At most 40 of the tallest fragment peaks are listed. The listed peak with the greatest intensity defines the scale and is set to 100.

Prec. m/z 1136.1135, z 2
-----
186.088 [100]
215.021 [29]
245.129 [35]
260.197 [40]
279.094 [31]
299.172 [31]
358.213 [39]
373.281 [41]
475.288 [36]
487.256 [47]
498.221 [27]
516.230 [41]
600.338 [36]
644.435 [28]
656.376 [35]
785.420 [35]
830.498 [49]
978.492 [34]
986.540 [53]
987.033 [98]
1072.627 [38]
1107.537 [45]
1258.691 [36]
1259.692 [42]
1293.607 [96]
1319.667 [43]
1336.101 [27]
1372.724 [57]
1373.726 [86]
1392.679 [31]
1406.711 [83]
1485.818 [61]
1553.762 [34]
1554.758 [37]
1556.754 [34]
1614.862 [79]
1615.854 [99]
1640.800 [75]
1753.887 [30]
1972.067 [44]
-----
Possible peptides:
1. GQLPFIELNGEEIADSAIIIK as its M+1 isotope | moderate, 75%
2. GQLPFIELN[+0.9840]GEEIADSAIIIK | very low, 15%
A deamidated peptide is hard to tell from a heavier isotope of the unmodified one.
Measured neutral mass: 2270.212 Da (M+1 peak)
Assignments (top candidate):
260.197	y2 +IK
373.281	y3 +I
644.435	y6 +SAI
830.498	y8 +AD
1072.627	y10 +EI
1258.691	y12 +GE
1372.724	y13 +N
1485.818	y14 +L
1614.862	y15 +E
1972.067	y18 +PFI
986.540	y18^2
186.088	b2 +GQ
299.172	b3 +L
656.376	b6 +PFI
785.420	b7 +E
358.213	internal LPF
487.256	internal PFIE
600.338	internal PFIEL
1259.692	y12 13C
1373.726	y13 13C
1615.854	y15 13C

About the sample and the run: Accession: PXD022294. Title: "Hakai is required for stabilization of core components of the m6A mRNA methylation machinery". The specimen is from Drosophila melanogaster. Recorded for this sample: strain: S2R+; material: cells; silac mix: Hakai knockdown (heavy) vs lacZ control knockdown (light), forward. The protease used was trypsin. Which instrument and fragmentation? Q Exactive Plus and HCD.